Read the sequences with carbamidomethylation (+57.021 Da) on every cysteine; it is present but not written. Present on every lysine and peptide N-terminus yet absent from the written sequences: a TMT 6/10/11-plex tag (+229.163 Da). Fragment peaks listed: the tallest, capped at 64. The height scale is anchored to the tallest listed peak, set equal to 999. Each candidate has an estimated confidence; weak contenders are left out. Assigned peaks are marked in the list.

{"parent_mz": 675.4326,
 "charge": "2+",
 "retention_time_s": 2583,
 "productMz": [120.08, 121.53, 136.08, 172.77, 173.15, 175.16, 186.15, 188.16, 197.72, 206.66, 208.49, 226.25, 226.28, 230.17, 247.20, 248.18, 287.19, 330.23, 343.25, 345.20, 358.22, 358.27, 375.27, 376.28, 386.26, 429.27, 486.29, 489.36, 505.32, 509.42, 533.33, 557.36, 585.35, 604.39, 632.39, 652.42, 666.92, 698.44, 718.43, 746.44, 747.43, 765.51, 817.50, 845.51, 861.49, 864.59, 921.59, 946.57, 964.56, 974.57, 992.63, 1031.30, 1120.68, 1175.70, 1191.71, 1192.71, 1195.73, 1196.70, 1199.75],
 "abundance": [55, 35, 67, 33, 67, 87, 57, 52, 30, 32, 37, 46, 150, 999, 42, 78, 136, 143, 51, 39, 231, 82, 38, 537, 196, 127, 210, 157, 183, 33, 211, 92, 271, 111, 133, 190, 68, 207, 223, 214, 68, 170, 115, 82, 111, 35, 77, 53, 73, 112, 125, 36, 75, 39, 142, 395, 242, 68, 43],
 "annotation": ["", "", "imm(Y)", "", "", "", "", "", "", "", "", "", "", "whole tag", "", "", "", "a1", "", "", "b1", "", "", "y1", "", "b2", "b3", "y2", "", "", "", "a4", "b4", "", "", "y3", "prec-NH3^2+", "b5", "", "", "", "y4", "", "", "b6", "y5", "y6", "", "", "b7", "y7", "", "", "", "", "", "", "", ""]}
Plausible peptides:
1) QAGVIYLK (confidence 99%)
Modifications: only the fixed ones
Chemical formula: C58[13C]8H110N12[15N]2O15
Calculated monoisotopic mass: 1348.8484 Da
Intensity explained: 50%
Backbone bonds with an ion: 7 of 7
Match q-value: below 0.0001
Taxon: Homo sapiens
Neutral mass: 1348.851 Da
Residues whose order the peaks leave open: none

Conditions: Origin (species): Homo sapiens. Sample conditions: strain: SaOS-2; material: osteosarcoma cells; tmt mix: MST4 overexpression and empty vector control, three replicates each. Proteolysis: trypsin. The instrument was Orbitrap Fusion, and the fragmentation method was HCD.